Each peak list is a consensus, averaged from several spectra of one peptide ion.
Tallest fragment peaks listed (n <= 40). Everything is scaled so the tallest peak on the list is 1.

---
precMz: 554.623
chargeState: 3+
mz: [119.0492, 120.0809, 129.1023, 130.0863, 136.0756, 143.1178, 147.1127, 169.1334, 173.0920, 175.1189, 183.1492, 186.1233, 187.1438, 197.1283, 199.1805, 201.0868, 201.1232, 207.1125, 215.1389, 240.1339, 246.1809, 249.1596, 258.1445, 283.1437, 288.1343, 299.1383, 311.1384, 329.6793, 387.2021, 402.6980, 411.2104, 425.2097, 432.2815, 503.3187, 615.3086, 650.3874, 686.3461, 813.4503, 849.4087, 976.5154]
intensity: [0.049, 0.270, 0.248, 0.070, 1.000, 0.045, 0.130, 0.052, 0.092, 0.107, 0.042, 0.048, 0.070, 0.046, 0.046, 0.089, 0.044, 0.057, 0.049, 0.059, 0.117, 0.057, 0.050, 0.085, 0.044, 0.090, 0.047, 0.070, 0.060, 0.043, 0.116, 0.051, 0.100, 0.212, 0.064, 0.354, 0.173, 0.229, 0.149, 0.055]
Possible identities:
1. GKKDDAAYYFASVVK (near certain)
Elemental formula: C77H116N18O23; Theoretical neutral mass: 1660.8461 Da; Protein: Cell division coordinator CpoB (cpoB, P45955); Residues: 194-208
Fragment ions: 147.1127 y1; 246.1809 y2; 432.2815 y4; 503.3187 y5; 650.3874 y6; 813.4503 y7; 976.5154 y8; 186.1233 b2; 615.3086 b6; 686.3461 b7; 849.4087 b8; 425.2097 b8²⁺; 129.1023 y1-H2O; 130.0863 y1-NH3; 240.1339 int ASV-H2O; 258.1445 int ASV; 283.1437 int YF-CO; 311.1384 int YF; 120.0809 Imm-F; 136.0756 Imm-Y

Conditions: Organism of origin: Escherichia coli. Fragmentation technique: HCD.